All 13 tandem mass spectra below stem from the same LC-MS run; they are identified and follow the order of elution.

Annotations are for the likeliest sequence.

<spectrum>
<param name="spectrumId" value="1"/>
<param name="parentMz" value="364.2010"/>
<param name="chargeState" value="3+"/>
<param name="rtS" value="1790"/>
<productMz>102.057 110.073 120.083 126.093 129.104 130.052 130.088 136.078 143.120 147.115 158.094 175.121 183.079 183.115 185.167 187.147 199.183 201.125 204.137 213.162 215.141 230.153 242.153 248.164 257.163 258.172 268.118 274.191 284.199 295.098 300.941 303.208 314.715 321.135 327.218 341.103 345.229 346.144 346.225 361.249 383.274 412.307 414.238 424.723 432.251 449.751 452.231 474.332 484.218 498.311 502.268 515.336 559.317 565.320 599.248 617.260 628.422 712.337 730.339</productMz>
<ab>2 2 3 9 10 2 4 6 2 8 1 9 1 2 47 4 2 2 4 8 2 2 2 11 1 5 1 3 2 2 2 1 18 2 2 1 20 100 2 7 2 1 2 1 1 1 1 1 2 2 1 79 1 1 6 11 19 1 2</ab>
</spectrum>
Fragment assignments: a1 = 102.057 | y1-H2O = 129.104 | y1-NH3 = 130.088 | y1 = 147.115 | y2-H2O = 230.153 | y2 = 248.164 | y3 = 361.249 | y4 = 474.332 | b4-H2O = 484.218 | b5-H2O = 599.248 | b5 = 617.260 | b6-H2O = 712.337 | b6 = 730.339
Suggested sequence: ERTDDLITK
Certainty: 90%
Modifications: none
Calculated mass: 1089.5666 Da
Precursor mass error: +13.3 ppm
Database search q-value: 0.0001
Protein match: 6-phosphogluconate dehydrogenase, decarboxylating (gndA, A0AB35FZZ9)
Neutral mass: 1089.581 Da

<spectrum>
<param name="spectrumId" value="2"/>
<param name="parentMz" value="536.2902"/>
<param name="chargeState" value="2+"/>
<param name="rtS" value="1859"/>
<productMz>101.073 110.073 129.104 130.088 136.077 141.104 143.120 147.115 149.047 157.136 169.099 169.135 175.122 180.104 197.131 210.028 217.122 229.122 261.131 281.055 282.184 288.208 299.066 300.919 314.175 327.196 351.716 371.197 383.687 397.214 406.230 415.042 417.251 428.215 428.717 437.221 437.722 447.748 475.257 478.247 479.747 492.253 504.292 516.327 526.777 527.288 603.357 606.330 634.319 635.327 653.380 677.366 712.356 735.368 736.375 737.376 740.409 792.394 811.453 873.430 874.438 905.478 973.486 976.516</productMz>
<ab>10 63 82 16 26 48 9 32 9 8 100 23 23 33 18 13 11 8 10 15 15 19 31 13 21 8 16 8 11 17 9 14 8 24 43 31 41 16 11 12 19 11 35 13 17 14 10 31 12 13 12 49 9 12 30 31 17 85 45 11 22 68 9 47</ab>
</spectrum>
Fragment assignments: immonium H = 110.073 | y1 = 175.122 | b2-CH4SO = 197.131 | b2 = 261.131 | y2 = 288.208 | y5²⁺ = 327.196 | b7-H2O²⁺ = 383.687 | y7²⁺ = 406.230 | y3 = 417.251 | y8-CH4SO²⁺ = 447.748 | y8²⁺ = 479.747 | prec-CH4SO²⁺ = 504.292 | y4 = 516.327 | prec-H2O²⁺ = 527.288 | y5 = 653.380 | y6 = 740.409 | y7 = 811.453
Suggested sequence: LM(ox)ASHVELR
Certainty: 99%
Modifications: oxidation on M2
Calculated mass: 1070.5543 Da
Precursor mass error: +10.8 ppm
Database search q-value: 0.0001
Neutral mass: 1070.566 Da

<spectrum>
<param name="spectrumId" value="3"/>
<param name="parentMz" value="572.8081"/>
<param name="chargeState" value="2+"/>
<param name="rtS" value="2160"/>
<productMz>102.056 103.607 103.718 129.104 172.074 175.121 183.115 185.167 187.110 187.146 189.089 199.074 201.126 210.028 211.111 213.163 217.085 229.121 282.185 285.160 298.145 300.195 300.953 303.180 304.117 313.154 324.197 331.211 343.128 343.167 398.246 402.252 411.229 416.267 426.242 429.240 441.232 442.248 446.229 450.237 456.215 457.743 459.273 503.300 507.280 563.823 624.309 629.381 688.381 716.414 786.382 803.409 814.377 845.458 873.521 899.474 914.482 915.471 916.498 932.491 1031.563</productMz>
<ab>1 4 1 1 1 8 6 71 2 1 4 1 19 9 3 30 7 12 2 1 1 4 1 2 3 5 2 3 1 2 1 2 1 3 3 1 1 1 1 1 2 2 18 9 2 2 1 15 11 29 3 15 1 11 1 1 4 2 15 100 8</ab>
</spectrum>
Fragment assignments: a1 = 102.056 | y1 = 175.121 | a2 = 201.126 | b2-H2O = 211.111 | b2 = 229.121 | y2 = 303.180 | b3-H2O = 324.197 | int. LDN = 343.167 | y3 = 416.267 | y8-NH3²⁺ = 450.237 | y4 = 503.300 | b6-H2O = 624.309 | y6 = 688.381 | y7-NH3 = 786.382 | y7 = 803.409 | y8-NH3 = 899.474 | y8 = 916.498
Suggested sequence: EVLDNASLQR
Certainty: 99%
Modifications: none
Calculated mass: 1143.5884 Da
Precursor mass error: +11.6 ppm
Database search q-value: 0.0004
Protein match: Bifunctional protein PyrR (pyrR, A0AB35FWY9)
Neutral mass: 1143.602 Da
Another precursor seems to contribute: IVSESGIGAGVR, charge 2, m/z 572.83; its peaks: b2 = 213.163 | b3 = 300.195 | y3 = 331.211 | y4 = 402.252 | b4 = 429.240 | y5 = 459.273 | y7 = 629.381 | y8 = 716.414 | y9 = 845.458 | y10 = 932.491 | y11 = 1031.563

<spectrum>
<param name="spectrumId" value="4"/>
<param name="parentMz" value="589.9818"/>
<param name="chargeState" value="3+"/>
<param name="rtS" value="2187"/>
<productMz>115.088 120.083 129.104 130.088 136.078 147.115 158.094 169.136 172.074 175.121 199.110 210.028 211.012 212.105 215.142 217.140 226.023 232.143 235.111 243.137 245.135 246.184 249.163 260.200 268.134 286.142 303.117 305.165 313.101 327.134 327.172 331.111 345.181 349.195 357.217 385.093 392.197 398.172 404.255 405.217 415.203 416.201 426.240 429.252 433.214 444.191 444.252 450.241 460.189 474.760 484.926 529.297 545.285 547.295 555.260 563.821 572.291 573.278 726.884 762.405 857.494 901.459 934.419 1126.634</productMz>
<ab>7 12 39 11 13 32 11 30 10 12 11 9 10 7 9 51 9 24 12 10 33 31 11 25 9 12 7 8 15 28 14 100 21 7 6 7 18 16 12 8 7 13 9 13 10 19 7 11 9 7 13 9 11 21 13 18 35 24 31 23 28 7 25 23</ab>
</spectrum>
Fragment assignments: y1-H2O = 129.104 | y1-NH3 = 130.088 | y1 = 147.115 | a2 = 217.140 | b2 = 245.135 | int. PND = 327.134 | int. APND = 398.172 | y7²⁺ = 429.252 | y13³⁺ = 484.926 | y10²⁺ = 563.821 | y13²⁺ = 726.884 | y14²⁺ = 762.405 | y7 = 857.494 | y10 = 1126.634
Suggested sequence: IMAPNDPATPENTLRK
Certainty: 90%
Modifications: none
Calculated mass: 1766.8985 Da
Precursor mass error: +14.2 ppm
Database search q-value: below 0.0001
Neutral mass: 1766.924 Da

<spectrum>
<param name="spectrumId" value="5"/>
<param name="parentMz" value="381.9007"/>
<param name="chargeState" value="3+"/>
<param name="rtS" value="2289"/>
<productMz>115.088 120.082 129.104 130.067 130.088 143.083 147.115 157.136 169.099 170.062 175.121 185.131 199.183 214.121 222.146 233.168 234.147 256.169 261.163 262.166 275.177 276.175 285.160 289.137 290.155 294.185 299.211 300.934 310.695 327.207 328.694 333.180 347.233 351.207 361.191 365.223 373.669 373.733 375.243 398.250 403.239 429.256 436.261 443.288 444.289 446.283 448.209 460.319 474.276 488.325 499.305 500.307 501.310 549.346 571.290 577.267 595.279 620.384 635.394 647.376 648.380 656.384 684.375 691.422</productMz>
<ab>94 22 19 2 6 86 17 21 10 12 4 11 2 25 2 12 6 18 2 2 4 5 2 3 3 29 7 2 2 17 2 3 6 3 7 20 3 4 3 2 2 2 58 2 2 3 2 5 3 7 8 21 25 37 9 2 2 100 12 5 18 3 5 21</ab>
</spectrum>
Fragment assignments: y1-H2O = 129.104 | y1-NH3 = 130.088 | y1 = 147.115 | y4-NH3²⁺ = 222.146 | y2 = 234.147 | y3 = 347.233 | y4-NH3 = 443.288 | y4 = 460.319 | b5 = 571.290 | a6 = 656.384 | b6 = 684.375
Suggested sequence: LRDEGIILSK
Certainty: 90%
Modifications: none
Calculated mass: 1142.6659 Da
Precursor mass error: +12.5 ppm
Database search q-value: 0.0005
Protein match: Energy-coupling factor transporter ATP-binding protein EcfA2 (KII88_06450, A0AB35FZR2)
Neutral mass: 1142.680 Da

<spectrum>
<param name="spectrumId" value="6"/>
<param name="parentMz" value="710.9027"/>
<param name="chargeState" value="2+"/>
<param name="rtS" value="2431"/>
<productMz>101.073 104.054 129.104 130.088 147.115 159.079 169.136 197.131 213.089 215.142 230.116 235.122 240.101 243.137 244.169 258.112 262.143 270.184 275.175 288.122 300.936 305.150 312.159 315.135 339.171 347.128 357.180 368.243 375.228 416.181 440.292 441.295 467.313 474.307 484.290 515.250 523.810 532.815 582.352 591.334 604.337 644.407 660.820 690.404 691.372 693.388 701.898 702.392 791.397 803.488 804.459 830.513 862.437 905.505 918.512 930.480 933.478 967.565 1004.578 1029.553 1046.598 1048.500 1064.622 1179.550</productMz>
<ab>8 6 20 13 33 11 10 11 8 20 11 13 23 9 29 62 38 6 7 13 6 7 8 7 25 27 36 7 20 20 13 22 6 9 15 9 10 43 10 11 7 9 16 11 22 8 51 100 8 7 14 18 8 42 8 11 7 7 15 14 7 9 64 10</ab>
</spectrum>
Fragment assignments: a1 = 101.073 | y1-H2O = 129.104 | y1-NH3 = 130.088 | y1 = 147.115 | int. VP-CO = 169.136 | int. VP = 197.131 | a2 = 230.116 | int. PH = 235.122 | b2-H2O = 240.101 | b2 = 258.112 | y2 = 262.143 | int. VAV = 270.184 | b3-H2O = 339.171 | b3 = 357.180 | y3 = 375.228 | y9²⁺ = 484.290 | y10-H2O²⁺ = 523.810 | y10²⁺ = 532.815 | y11²⁺ = 582.352 | int. PHSVAV = 591.334 | y6 = 644.407 | prec-H2O²⁺ = 701.898 | prec-NH3²⁺ = 702.392 | y8 = 830.513 | b9-NH3 = 930.480 | y9 = 967.565 | b10-NH3 = 1029.553 | y10 = 1064.622
Suggested sequence: QEVPHSVAVVIDK
Certainty: 99%
Modifications: none
Calculated mass: 1419.7722 Da
Precursor mass error: +13.1 ppm
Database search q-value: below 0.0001
Neutral mass: 1419.791 Da

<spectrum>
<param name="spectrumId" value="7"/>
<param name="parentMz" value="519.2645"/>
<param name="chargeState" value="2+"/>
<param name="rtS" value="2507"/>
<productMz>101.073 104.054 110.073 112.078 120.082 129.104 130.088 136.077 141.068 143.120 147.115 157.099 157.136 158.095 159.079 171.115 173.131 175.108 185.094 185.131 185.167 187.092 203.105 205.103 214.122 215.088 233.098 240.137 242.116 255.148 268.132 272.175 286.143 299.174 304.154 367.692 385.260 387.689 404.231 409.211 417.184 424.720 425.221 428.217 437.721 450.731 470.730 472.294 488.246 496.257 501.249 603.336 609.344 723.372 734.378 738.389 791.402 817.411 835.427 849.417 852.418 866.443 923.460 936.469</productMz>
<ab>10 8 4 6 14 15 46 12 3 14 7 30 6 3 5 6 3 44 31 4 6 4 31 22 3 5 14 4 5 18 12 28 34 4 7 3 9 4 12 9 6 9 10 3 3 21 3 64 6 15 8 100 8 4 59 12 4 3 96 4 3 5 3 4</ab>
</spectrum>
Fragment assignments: immonium M = 104.054 | y1-NH3 = 158.095 | a2 = 175.108 | b2-H2O = 185.094 | b2 = 203.105 | int. TM-CO = 205.103 | int. TM-H2O = 215.088 | int. TM = 233.098 | y2-NH3 = 255.148 | y2 = 272.175 | b3-H2O = 286.143 | b3 = 304.154 | y6²⁺ = 367.692 | y3 = 385.260 | y7-H2O²⁺ = 409.211 | b4-H2O = 417.184 | y4 = 472.294 | y5 = 603.336 | y6 = 734.378 | y7-H2O = 817.411 | y7 = 835.427 | y8 = 936.469
Suggested sequence: TTTMMSIPR
Certainty: 99%
Modifications: none
Calculated mass: 1036.5045 Da
Precursor mass error: +9.5 ppm
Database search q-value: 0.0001
Neutral mass: 1036.514 Da
Another precursor seems to contribute: GLQEIASYR, charge 2, m/z 518.78; its peaks: b2 = 171.115 | b3 = 299.174 | y3 = 425.221 | b4 = 428.217 | y4 = 496.257 | y5 = 609.344 | y6 = 738.389 | y7 = 866.443

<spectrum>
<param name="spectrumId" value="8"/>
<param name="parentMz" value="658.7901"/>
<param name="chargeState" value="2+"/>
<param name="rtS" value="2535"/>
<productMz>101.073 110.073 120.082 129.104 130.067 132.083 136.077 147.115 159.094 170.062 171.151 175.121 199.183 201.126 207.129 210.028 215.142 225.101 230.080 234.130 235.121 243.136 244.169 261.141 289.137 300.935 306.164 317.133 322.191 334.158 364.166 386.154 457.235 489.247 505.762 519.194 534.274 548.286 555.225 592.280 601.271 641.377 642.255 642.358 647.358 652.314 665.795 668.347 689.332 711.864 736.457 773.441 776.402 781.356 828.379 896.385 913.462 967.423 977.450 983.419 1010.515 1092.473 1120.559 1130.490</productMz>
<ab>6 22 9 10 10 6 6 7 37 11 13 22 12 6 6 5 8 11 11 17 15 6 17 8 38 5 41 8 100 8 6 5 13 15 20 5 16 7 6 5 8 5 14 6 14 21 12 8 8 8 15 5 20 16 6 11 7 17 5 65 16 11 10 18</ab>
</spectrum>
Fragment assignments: immonium F = 120.082 | immonium Y = 136.077 | immonium W = 159.094 | y1 = 175.121 | a2 = 306.164 | b2 = 334.158 | y4 = 489.247 | y5 = 652.314 | y6 = 781.356 | y7 = 896.385 | y8 = 983.419 | y9 = 1130.490
Suggested sequence: WFSDEYANER
Certainty: 99%
Modifications: none
Calculated mass: 1315.5469 Da
Precursor mass error: +14.2 ppm
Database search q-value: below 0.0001
Protein match: Glycerophosphoryl diester phosphodiesterase (KIJ07_06415, A0ABS7V4Z2)
Neutral mass: 1315.566 Da

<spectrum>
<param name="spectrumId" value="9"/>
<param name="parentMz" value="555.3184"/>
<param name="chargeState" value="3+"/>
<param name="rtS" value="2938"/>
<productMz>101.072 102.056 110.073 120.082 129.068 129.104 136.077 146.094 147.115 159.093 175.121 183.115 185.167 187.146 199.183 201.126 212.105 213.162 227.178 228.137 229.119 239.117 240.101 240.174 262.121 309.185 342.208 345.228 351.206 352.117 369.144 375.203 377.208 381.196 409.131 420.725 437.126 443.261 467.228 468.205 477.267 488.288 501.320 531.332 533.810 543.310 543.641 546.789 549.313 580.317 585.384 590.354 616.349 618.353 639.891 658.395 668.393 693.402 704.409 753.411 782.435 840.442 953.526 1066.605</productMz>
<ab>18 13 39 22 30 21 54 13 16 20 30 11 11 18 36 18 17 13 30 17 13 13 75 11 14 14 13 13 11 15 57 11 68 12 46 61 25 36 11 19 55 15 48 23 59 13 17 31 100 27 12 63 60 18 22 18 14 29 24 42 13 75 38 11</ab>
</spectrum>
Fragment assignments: a1 = 101.072 | immonium E = 102.056 | immonium H = 110.073 | y1 = 175.121 | int. LS-H2O = 183.115 | int. VL-CO = 185.167 | int. LL-CO = 199.183 | int. LS = 201.126 | int. VL = 213.162 | int. LL = 227.178 | int. EV = 229.119 | b2-H2O = 239.117 | b2-NH3 = 240.101 | int. EVL = 342.208 | y3 = 345.228 | b3-NH3 = 369.144 | y7²⁺ = 377.208 | y8²⁺ = 420.725 | b4-H2O = 467.228 | y9²⁺ = 477.267 | y5 = 501.320 | y10²⁺ = 533.810 | prec-H2O³⁺ = 549.313 | b5-H2O = 580.317 | y11²⁺ = 590.354 | y6 = 616.349 | y12²⁺ = 639.891 | b6-H2O = 693.402 | y13²⁺ = 704.409 | y7 = 753.411 | y8 = 840.442 | y9 = 953.526 | y10 = 1066.605
Suggested sequence: QQEVLLLSHDGVGLR
Certainty: 99%
Modifications: none
Calculated mass: 1662.9053 Da
Precursor mass error: +16.8 ppm
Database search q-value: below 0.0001
Protein match: DNA topoisomerase 4 subunit A (parC, A0AB35FX52)
Neutral mass: 1662.933 Da

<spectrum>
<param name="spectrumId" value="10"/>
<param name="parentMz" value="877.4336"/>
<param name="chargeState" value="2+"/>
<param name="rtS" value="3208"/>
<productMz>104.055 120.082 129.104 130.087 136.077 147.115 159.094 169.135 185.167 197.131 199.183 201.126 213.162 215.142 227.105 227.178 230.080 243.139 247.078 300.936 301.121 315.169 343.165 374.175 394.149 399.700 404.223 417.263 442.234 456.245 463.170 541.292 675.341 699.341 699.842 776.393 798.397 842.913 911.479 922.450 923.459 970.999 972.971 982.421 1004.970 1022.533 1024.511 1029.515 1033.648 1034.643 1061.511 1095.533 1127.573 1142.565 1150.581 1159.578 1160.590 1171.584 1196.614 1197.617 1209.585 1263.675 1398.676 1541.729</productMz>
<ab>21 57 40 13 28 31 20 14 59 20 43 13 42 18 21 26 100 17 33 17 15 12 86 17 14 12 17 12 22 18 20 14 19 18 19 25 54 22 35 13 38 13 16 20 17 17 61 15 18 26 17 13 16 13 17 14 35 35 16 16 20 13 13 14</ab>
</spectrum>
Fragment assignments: immonium M = 104.055 | immonium F = 120.082 | y1-H2O = 129.104 | y1-NH3 = 130.087 | y1 = 147.115 | b2 = 247.078 | b3 = 394.149 | b4-H2O = 463.170 | y11-H2O = 1142.565 | y11 = 1160.590
Suggested sequence: MDFSIDDAQETGAIIK
Certainty: 90%
Modifications: none
Calculated mass: 1752.8240 Da
Precursor mass error: +16.3 ppm
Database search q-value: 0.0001
Neutral mass: 1752.853 Da

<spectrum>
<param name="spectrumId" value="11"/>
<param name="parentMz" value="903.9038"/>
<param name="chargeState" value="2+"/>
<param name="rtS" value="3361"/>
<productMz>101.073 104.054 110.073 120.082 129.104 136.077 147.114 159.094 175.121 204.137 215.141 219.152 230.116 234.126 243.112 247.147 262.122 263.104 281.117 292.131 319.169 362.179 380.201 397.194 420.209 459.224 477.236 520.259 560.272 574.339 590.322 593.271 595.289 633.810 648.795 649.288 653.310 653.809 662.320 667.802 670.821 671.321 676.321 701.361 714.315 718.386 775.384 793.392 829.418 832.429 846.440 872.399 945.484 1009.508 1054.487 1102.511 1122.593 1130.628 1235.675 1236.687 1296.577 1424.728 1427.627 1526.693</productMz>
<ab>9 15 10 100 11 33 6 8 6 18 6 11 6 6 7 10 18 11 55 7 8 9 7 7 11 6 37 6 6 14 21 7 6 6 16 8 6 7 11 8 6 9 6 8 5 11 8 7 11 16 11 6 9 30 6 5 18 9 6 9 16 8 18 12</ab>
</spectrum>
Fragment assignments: immonium Q = 101.073 | immonium M = 104.054 | immonium H = 110.073 | immonium F = 120.082 | immonium Y = 136.077 | a3 = 234.126 | b3 = 262.122 | y2-H2O = 263.104 | y2 = 281.117 | y3-H2O = 362.179 | b11²⁺ = 648.795 | b12²⁺ = 714.315 | b11 = 1296.577 | b12 = 1427.627 | b13 = 1526.693
Suggested sequence: GGFYSELYHNQMVFD
Certainty: 90%
Modifications: none
Calculated mass: 1805.7719 Da
Precursor mass error: +11.7 ppm
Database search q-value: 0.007
Neutral mass: 1805.793 Da
Another precursor seems to contribute: EIHSAGPTTQNFGMLLYQQIGTDGK, charge 3, m/z 902.79; its peaks: y1 = 147.114 | y2 = 204.137 | y5 = 477.236 | y6 = 590.322 | b6 = 595.289 | y7 = 718.386 | b8 = 793.392 | y8 = 846.440 | y9 = 1009.508 | y10 = 1122.593 | y11 = 1235.675

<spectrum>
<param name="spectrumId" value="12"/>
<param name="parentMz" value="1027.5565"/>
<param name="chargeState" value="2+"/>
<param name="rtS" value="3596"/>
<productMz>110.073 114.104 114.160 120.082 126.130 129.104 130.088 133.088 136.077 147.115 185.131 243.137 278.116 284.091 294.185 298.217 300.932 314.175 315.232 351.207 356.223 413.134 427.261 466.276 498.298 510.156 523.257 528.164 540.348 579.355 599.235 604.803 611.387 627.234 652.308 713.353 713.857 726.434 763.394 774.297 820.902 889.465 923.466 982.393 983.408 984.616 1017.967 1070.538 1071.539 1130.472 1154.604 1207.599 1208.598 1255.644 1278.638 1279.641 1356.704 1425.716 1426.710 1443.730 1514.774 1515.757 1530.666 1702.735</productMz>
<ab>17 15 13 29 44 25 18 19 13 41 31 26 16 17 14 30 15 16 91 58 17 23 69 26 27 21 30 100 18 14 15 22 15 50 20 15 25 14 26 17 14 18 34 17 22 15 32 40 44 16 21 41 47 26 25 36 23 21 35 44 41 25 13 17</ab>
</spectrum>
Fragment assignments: immonium F = 120.082 | y1-H2O = 129.104 | y1-NH3 = 130.088 | immonium Y = 136.077 | y1 = 147.115 | b2 = 185.131 | b3 = 298.217 | int. EIA = 314.175 | int. LIE = 356.223 | b4 = 427.261 | y4 = 466.276 | b5 = 540.348 | y5 = 579.355 | b6 = 611.387 | y13-NH3²⁺ = 713.857 | y6 = 726.434 | y10 = 1154.604 | y11 = 1255.644 | y12 = 1356.704 | y13-H2O = 1425.716 | y13-NH3 = 1426.710 | y13 = 1443.730 | y14 = 1514.774
Suggested sequence: ALIEIASTTNAQDFLGYVK
Certainty: 99%
Modifications: none
Calculated mass: 2053.0732 Da
Precursor mass error: +12.3 ppm
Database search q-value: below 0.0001
Neutral mass: 2053.098 Da

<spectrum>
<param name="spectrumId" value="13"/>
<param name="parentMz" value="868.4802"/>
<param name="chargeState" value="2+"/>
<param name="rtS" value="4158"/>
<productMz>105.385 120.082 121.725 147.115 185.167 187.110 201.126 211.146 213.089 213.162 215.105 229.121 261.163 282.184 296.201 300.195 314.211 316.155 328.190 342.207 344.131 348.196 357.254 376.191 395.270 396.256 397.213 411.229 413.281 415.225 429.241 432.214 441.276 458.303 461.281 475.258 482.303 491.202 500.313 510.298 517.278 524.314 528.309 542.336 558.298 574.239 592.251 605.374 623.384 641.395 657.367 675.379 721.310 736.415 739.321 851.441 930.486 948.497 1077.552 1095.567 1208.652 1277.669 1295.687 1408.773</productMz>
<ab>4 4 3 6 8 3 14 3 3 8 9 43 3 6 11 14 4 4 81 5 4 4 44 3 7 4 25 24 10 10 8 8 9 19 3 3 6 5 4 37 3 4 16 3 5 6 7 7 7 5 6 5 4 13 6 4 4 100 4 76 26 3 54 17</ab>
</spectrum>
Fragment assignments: immonium F = 120.082 | y1 = 147.115 | int. VL-CO = 185.167 | int. DV-CO = 187.110 | a2 = 201.126 | int. PL = 211.146 | int. PD = 213.089 | int. VL = 213.162 | int. DV = 215.105 | b2 = 229.121 | int. LF = 261.163 | int. LSL-H2O = 296.201 | a3 = 300.195 | int. LSL = 314.211 | b3 = 328.190 | int. PDM = 344.131 | int. SLF = 348.196 | y3 = 357.254 | a4 = 413.281 | int. DVLS = 415.225 | b4 = 441.276 | y4 = 458.303 | int. LSLF = 461.281 | int. FPDM = 491.202 | a5 = 500.313 | b5-H2O = 510.298 | b5 = 528.309 | int. PDMFT = 592.251 | y5 = 605.374 | b6-H2O = 623.384 | b6 = 641.395 | y6 = 736.415 | y7 = 851.441 | y8-H2O = 930.486 | y8 = 948.497 | y9-H2O = 1077.552 | y9 = 1095.567 | y10 = 1208.652 | y11-H2O = 1277.669 | y11 = 1295.687 | y12 = 1408.773
Suggested sequence: IDVLSLFPDMFTPLK
Certainty: 99%
Modifications: none
Calculated mass: 1734.9266 Da
Precursor mass error: +11.1 ppm
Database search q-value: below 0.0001
Neutral mass: 1734.946 Da

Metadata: Sample conditions: material: bacterial cells; medium: meat simulation medium; time: exponential growth phase. Digestion enzyme: trypsin. Mass spectrometer: Q Exactive HF-X. Fragmentation method: HCD.